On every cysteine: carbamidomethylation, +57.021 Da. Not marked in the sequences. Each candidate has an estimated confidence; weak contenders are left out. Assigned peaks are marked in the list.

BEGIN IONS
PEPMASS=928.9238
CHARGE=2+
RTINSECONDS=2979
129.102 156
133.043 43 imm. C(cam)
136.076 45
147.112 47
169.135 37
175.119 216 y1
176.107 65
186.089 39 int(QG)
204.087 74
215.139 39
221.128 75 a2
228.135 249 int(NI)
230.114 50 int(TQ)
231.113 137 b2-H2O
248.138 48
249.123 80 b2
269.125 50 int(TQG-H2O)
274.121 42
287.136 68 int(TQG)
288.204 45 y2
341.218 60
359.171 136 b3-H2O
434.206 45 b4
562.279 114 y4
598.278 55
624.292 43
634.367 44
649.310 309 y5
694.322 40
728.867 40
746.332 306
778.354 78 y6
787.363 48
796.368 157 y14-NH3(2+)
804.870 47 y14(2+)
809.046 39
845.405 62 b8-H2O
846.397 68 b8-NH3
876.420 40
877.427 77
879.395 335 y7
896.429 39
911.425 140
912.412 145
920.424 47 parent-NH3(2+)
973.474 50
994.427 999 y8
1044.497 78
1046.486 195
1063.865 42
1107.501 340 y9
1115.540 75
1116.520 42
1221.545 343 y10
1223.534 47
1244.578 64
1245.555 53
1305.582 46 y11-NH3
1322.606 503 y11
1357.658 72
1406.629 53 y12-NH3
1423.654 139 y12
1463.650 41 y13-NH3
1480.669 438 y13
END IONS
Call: FTQGTTNIDTESCNLR, 99%
Modifications: only the fixed ones
Formula: C75H121N23O30S
Calculated mass: 1855.8370 Da
Precursor error: -2.1 ppm
Explained intensity: 69%
Cleavages seen: 13 of 15
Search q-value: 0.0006
Protein: pyruvate dehydrogenase (NADP(+)) (GL50803_00114609, E2RTZ1)
Position in protein: 827-842
Termini: one end was not made by the enzyme

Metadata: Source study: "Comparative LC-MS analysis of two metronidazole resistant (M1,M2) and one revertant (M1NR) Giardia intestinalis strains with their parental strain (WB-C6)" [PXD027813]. The material is from Giardia lamblia ATCC 50803. Recorded for this sample: material: trophozoite cells; medium: TYI-S-33; strain: WB-C6; genotype: parental, metronidazole sensitive. Digestion enzyme: trypsin. Fragmentation: HCD; instrument: Q Exactive Plus.